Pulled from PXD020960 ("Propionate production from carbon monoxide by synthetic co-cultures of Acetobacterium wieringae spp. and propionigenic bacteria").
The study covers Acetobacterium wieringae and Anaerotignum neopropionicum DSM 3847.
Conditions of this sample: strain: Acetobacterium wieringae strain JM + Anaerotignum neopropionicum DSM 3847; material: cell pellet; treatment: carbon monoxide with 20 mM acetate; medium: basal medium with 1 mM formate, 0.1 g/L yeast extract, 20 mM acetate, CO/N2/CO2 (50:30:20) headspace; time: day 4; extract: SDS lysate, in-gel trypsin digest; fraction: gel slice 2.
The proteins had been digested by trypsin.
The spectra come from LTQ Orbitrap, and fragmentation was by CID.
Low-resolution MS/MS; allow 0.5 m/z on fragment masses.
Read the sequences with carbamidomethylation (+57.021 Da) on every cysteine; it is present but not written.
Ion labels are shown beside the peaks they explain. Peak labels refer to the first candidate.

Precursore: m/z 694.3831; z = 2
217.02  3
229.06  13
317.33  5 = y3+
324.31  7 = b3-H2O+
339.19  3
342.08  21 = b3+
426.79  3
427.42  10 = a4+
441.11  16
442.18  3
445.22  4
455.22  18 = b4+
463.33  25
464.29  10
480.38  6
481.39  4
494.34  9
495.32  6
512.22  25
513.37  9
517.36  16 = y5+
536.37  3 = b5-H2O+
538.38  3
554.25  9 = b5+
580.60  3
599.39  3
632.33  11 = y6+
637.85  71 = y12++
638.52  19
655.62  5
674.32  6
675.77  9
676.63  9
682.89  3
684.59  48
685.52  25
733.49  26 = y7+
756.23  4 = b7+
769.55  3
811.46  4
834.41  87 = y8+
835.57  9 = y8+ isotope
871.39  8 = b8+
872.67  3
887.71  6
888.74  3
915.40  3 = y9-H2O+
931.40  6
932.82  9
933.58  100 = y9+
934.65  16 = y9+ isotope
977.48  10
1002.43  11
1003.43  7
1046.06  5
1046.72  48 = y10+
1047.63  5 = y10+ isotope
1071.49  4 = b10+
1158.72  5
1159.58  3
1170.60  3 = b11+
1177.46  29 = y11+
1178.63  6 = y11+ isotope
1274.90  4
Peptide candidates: {"IPMIVTTDAEVAK": "secure"}
Precursor mass error: +6.3 ppm | Cleavages seen: 10 of 12 | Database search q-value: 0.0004 | Precursor neutral mass: 1386.752 Da